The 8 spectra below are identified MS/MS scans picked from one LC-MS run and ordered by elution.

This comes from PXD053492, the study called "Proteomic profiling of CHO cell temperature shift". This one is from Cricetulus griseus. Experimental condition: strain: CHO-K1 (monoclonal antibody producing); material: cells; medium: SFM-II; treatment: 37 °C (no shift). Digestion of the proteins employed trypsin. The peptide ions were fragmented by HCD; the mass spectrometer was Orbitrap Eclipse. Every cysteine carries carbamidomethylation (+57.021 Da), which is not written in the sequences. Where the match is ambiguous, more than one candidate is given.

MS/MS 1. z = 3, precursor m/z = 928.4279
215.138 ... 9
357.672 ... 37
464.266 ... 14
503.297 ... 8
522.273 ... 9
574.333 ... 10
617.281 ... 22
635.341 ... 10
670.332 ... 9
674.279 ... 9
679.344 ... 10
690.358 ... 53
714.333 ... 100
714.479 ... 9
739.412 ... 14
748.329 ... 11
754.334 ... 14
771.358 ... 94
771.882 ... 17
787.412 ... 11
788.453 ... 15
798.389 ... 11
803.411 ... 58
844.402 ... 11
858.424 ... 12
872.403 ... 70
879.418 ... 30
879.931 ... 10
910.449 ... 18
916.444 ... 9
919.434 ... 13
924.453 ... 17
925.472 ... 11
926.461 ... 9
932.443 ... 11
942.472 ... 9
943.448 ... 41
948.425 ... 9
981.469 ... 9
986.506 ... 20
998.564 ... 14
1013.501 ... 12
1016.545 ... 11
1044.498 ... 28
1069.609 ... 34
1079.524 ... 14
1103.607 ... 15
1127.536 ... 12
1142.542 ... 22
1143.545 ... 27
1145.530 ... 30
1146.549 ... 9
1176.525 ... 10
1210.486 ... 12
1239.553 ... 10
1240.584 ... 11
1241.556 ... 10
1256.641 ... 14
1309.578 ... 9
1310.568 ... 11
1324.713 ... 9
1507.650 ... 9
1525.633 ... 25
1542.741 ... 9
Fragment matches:
* 215.138 = IT internal
* 357.672 = y6^2+
* 617.281 = y5
* 674.279 = b7-NH3
* 714.333 = y6
* 748.329 = b8
* 754.334 = y7-NH3
* 771.358 = y7
* 872.403 = y8
* 879.418 = y17-H2O^2+
* 943.448 = y9
* 1044.498 = y10
* 1127.536 = y11-H2O
* 1145.530 = y11
* 1176.525 = y23-H2O^2+
* 1210.486 = b12
* 1309.578 = b13
* 1507.650 = b15-H2O
* 1525.633 = b15
Peptide candidates:
- ALNDGGYGPYSDVSEITTATGPPGQCR, probability 90%
Theoretical neutral mass: 2782.2504 Da | Mass error: +4.1 ppm | Precursor neutral mass: 2782.262 Da
Likely co-fragmented peptide: AYHEQLTVAEITNACFEPANQM(ox)VK, 3+, precursor 927.43. Ions: y7 803.411, b8 942.472, b9 1013.501, y9 1079.524, b10 1142.542, y10 1239.553

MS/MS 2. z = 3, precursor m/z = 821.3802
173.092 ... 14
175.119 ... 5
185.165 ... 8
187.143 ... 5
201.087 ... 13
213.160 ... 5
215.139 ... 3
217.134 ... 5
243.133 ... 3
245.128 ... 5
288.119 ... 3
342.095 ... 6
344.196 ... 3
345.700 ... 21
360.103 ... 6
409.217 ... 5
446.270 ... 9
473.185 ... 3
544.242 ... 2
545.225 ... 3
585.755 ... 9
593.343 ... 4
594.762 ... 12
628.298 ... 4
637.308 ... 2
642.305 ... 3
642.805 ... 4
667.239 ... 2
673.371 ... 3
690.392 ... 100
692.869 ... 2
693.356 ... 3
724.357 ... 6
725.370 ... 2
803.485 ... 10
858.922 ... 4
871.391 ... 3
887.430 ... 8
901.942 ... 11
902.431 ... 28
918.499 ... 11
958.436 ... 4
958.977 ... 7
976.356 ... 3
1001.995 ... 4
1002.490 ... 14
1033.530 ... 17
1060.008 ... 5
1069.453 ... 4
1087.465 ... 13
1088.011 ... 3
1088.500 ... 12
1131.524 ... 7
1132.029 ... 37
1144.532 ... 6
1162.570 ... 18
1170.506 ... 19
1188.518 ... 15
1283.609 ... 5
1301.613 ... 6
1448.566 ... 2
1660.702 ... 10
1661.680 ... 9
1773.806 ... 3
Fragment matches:
* 173.092 = a2
* 175.119 = y1
* 201.087 = b2
* 288.119 = b3
* 409.217 = y3
* 692.869 = y11^2+
* 724.357 = y6
* 887.430 = y7
* 901.942 = y15^2+
* 1001.995 = y17^2+
* 1088.011 = y19^2+
* 1131.524 = y20^2+
* 1144.532 = b21^2+
Peptide candidates:
- AESGDSISSEDRDLLYSIDAYR, probability 90%
Theoretical neutral mass: 2461.1245 Da | Mass error: -2.3 ppm | Precursor neutral mass: 2461.119 Da

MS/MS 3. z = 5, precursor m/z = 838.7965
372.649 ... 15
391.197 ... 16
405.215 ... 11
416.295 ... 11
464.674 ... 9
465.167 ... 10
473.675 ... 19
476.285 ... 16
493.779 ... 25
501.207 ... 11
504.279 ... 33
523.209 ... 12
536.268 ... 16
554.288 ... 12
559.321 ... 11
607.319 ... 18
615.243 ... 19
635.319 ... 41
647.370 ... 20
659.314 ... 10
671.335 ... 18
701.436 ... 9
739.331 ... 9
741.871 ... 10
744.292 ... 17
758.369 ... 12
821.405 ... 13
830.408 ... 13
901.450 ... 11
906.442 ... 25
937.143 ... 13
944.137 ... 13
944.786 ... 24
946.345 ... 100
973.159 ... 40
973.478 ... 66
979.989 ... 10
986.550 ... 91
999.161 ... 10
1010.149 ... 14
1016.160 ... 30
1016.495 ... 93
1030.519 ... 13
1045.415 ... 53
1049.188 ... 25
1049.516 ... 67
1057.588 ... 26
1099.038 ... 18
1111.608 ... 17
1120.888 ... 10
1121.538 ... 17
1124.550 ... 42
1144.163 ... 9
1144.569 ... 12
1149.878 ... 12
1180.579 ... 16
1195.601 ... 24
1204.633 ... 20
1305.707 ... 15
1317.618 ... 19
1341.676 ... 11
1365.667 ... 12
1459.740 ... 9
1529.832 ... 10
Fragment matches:
* 372.649 = b6^2+
* 416.295 = y3
* 464.674 = b8-H2O^2+
* 465.167 = b8-NH3^2+
* 473.675 = b8^2+
* 501.207 = b4
* 523.209 = b9^2+
* 615.243 = b5
* 671.335 = y11^2+
* 701.436 = y6
* 744.292 = b6
* 906.442 = y23^3+
* 944.137 = y24^3+
* 946.345 = b8
* 973.159 = y25^3+
* 979.989 = y17^2+
* 1016.160 = y26^3+
* 1016.495 = y26^3+ isotope
* 1030.519 = y18^2+
* 1045.415 = b9
* 1049.188 = y27^3+
* 1049.516 = y27^3+ isotope
* 1099.038 = y19^2+
* 1180.579 = y20^2+
* 1341.676 = y11
Peptide candidates:
- RDDNNESDVVESLDEIYHTGTFAQIHEMQDLGDKLR, probability 90%
Theoretical neutral mass: 4188.9294 Da | Mass error: +4.0 ppm | Precursor neutral mass: 4188.946 Da

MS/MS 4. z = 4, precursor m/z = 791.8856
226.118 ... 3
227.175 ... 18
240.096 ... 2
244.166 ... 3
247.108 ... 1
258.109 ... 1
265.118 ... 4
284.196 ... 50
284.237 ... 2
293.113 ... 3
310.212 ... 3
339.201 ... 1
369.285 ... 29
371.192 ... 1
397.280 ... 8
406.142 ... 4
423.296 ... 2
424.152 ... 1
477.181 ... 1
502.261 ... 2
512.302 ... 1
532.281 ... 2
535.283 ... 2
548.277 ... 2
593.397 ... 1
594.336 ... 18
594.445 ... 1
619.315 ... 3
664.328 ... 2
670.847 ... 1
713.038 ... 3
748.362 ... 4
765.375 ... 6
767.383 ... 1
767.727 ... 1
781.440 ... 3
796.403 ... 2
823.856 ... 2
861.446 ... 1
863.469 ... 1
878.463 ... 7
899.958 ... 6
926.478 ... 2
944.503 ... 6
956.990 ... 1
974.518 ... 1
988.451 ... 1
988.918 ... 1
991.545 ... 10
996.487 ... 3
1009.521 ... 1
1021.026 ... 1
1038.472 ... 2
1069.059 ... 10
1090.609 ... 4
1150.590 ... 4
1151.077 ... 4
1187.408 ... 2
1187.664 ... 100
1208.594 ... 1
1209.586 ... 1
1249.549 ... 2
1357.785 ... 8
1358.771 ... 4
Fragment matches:
* 265.118 = a2
* 293.113 = b2
* 406.142 = b3-H2O
* 424.152 = b3
* 477.181 = b4-H2O
* 548.277 = y5
* 619.315 = y6
* 713.038 = y19^3+
* 748.362 = y7
* 767.383 = y20^3+
* 861.446 = y8
* 899.958 = y16^2+
* 1069.059 = y19^2+
* 1150.590 = y20^2+
* 1208.594 = y11
Peptide candidates:
- EYMAEQIYPQIPDHLKEAFLEASQSAR, probability 90%
Theoretical neutral mass: 3163.5284 Da | Mass error: -4.8 ppm | Precursor neutral mass: 3163.513 Da
Likely co-fragmented peptide: ILGIPVIITEQYPK, 2+, precursor 792.47. Ions: b2 227.175, y2 244.166, b3 284.196, b4 397.280, y4 535.283, y5 664.328, y6 765.375, y7 878.463, y8 991.545, y9 1090.609, y10 1187.664

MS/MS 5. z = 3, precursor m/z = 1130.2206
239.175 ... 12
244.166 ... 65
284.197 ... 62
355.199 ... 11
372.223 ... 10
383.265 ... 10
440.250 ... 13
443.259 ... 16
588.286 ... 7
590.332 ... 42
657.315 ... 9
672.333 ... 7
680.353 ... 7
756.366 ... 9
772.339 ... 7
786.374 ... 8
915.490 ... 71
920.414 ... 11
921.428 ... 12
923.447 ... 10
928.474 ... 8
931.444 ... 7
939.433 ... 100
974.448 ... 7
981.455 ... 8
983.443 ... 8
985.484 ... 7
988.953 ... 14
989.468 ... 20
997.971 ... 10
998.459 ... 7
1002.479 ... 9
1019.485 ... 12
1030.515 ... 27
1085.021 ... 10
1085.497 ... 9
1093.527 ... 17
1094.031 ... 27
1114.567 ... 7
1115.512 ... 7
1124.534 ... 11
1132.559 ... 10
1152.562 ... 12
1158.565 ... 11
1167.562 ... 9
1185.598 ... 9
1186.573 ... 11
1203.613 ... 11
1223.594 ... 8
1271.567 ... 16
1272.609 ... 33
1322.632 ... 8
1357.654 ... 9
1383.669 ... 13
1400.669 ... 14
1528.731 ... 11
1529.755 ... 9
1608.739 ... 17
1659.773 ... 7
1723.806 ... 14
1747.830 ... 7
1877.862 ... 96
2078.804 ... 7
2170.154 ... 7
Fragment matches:
* 244.166 = y2
* 284.197 = VLA internal
* 355.199 = y3-NH3
* 372.223 = y3
* 440.250 = PTLQ internal
* 443.259 = y4
* 590.332 = y5
* 657.315 = b8-H2O
* 672.333 = PEVFAQ internal
* 756.366 = y13-NH3^2+
* 772.339 = b9-NH3
* 915.490 = y8
* 920.414 = b10
* 985.484 = y17-H2O^2+
* 1019.485 = b11
* 1030.515 = y9
* 1085.021 = y19-NH3^2+
* 1093.527 = y19^2+
* 1094.031 = y19^2+ isotope
* 1114.567 = b12-H2O
* 1124.534 = p-NH3^3+
* 1132.559 = b12
* 1158.565 = y10
* 1185.598 = y21^2+
* 1186.573 = b13-NH3
* 1203.613 = b13
* 1272.609 = y11
* 1357.654 = y24^2+
* 1383.669 = b15-H2O
* 1400.669 = y12
* 1528.731 = y13
* 1659.773 = y14
Peptide candidates:
- AASSASLSNMVLAPTLQSMQQNQDPEVFAQPK, probability 99%
Theoretical neutral mass: 3387.6439 Da | Mass error: -1.2 ppm | Precursor neutral mass: 3387.640 Da

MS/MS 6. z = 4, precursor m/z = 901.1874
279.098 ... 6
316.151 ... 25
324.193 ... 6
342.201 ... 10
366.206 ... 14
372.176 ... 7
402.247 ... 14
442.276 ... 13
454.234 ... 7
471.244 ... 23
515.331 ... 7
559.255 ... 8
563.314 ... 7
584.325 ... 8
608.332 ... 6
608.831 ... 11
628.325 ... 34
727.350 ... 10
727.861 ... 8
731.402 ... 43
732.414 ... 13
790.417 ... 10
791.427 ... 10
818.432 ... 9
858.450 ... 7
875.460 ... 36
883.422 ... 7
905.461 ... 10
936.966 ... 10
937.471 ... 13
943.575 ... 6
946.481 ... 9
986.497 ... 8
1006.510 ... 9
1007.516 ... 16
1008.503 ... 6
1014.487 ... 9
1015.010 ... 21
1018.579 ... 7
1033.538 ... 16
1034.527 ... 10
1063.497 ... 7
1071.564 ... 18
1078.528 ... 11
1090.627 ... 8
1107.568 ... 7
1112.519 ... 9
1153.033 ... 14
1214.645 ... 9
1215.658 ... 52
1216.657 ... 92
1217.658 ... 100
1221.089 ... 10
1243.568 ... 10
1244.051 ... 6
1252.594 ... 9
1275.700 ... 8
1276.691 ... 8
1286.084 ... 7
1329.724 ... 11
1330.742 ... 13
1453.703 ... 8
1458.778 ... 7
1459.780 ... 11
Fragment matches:
* 316.151 = b3
* 366.206 = y7^2+
* 563.314 = y5
* 731.402 = y7
* 818.432 = y8
* 875.460 = y9
* 937.471 = b18^2+
* 946.481 = y10
* 1033.538 = y11
* 1221.089 = b23^2+
Peptide candidates:
- SLDVAAMQEAAQHLIGTHDFSAFQSAGSPATSTVR, probability 90%
Theoretical neutral mass: 3600.7267 Da | Mass error: -1.7 ppm | Precursor neutral mass: 3600.720 Da

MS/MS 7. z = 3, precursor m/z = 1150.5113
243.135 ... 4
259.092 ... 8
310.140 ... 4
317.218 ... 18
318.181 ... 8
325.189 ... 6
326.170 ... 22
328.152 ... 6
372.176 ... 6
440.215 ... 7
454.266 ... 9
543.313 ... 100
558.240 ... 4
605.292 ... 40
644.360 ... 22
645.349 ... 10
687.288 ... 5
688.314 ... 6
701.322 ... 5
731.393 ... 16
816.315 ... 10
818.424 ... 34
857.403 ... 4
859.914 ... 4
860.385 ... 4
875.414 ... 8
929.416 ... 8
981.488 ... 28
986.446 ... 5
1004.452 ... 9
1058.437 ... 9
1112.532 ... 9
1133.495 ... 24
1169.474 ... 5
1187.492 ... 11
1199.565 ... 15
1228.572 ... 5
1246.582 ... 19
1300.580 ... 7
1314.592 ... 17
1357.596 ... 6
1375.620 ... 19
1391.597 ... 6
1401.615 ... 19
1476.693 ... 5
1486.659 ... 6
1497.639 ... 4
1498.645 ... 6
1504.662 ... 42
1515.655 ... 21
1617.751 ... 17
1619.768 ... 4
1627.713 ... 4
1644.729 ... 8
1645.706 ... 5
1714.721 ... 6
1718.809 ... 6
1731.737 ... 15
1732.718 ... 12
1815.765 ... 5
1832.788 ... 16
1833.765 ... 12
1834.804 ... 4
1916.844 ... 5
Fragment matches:
* 243.135 = EL internal
* 259.092 = EE internal
* 310.140 = PET-H2O internal
* 317.218 = y3
* 318.181 = b3
* 326.170 = PEV internal
* 328.152 = PET internal
* 372.176 = EEL internal
* 454.266 = PEVK internal
* 543.313 = y5
* 558.240 = PETTE internal
* 644.360 = y6
* 701.322 = y13^2+
* 731.393 = y7
* 818.424 = y8
* 857.403 = b8-H2O
* 875.414 = b8
* 981.488 = y9
* 986.446 = b9-H2O
* 1004.452 = b9
* 1112.532 = y10
* 1133.495 = b10
* 1199.565 = y11
* 1228.572 = b11-H2O
* 1246.582 = b11
* 1314.592 = y12
* 1357.596 = b12-H2O
* 1375.620 = b12
* 1401.615 = y13
* 1486.659 = b13-H2O
* 1497.639 = y14-H2O
* 1498.645 = y14-NH3
* 1504.662 = b13
* 1515.655 = y14
* 1617.751 = b14
* 1644.729 = y15
* 1714.721 = y16-NH3
* 1718.809 = b15
* 1731.737 = y16
* 1815.765 = y17-NH3
* 1832.788 = y17
* 1916.844 = b17-H2O
Peptide candidates:
- IGFPETTEEELEEITSENSDSMYSSTPEVKA, probability 99%
Theoretical neutral mass: 3448.5239 Da | Mass error: -3.4 ppm | Precursor neutral mass: 3448.512 Da

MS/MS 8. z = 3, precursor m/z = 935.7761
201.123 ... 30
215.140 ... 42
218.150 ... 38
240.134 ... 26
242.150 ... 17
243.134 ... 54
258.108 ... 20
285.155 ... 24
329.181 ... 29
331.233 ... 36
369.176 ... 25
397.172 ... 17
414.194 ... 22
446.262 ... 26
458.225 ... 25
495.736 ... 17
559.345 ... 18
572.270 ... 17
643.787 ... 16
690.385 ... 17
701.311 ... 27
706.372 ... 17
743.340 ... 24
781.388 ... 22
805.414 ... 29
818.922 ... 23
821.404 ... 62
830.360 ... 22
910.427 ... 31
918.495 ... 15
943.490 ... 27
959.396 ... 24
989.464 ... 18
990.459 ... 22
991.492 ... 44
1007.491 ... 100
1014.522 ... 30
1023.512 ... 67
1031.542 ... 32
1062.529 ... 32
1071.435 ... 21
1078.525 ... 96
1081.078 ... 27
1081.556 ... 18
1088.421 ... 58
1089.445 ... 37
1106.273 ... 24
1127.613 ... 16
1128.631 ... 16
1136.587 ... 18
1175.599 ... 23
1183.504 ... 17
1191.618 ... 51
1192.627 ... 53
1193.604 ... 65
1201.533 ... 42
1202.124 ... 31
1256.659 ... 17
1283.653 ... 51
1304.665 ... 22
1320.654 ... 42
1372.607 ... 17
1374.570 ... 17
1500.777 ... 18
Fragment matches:
* 201.123 = b2
* 215.140 = EI-CO internal
* 218.150 = y2
* 242.150 = LQ internal
* 243.134 = EI internal
* 258.108 = QE internal
* 285.155 = IGN internal
* 329.181 = b3
* 331.233 = y3
* 446.262 = y4
* 458.225 = b4
* 495.736 = y8-NH3^2+
* 559.345 = y5
* 572.270 = b5
* 701.311 = b6
* 706.372 = y6
* 821.404 = y7
* 830.360 = b7
* 943.490 = y8-CH4SO
* 959.396 = b8
* 989.464 = y8-H2O
* 990.459 = y8-NH3
* 1007.491 = y8
* 1014.522 = y9-CH4SO
* 1078.525 = y9
* 1088.421 = b9
* 1127.613 = y10-CH4SO
* 1183.504 = b10-H2O
* 1191.618 = y10
* 1192.627 = y10 isotope
* 1201.533 = b10
* 1256.659 = y11-CH4SO
* 1320.654 = y11
* 1372.607 = b12
Peptide candidates:
- SLQENEEEEIGNLELAWDM(ox)LDLAK, probability 99%
Theoretical neutral mass: 2804.3062 Da | Mass error: +0.1 ppm | Precursor neutral mass: 2804.306 Da